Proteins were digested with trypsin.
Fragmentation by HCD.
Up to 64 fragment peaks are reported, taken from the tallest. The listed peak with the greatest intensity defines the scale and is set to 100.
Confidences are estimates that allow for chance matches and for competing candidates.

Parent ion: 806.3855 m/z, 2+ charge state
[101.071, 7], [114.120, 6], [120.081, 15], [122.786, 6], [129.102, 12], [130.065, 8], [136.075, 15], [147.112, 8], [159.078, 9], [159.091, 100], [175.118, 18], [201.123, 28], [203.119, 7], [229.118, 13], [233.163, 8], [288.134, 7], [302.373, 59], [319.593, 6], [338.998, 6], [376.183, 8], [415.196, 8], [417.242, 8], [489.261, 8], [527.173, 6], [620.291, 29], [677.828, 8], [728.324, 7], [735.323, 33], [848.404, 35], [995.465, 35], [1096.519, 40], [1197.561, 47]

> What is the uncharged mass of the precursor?
Applying (m/z − 1.00728) × 2 yields 1610.756 Da.

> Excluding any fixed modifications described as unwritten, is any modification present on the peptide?
No, none to report.

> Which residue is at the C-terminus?
Arginine, R.

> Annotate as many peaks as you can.
175.12 y1 +R | 489.26 y3 +QW | 620.29 y4 +M | 735.32 y5 +D | 848.40 y6 +I | 995.47 y7 +F | 1096.52 y8 +T | 1197.56 y9 +T | 229.12 b2 +DL | 415.20 b3 +W | 201.12 a2 | 288.13 internal WT | 376.18 internal FID | 101.07 immonium Q | 120.08 immonium F | 159.09 immonium W

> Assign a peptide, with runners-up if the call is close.
DLWTTFIDMQWR
Reliability: 0.99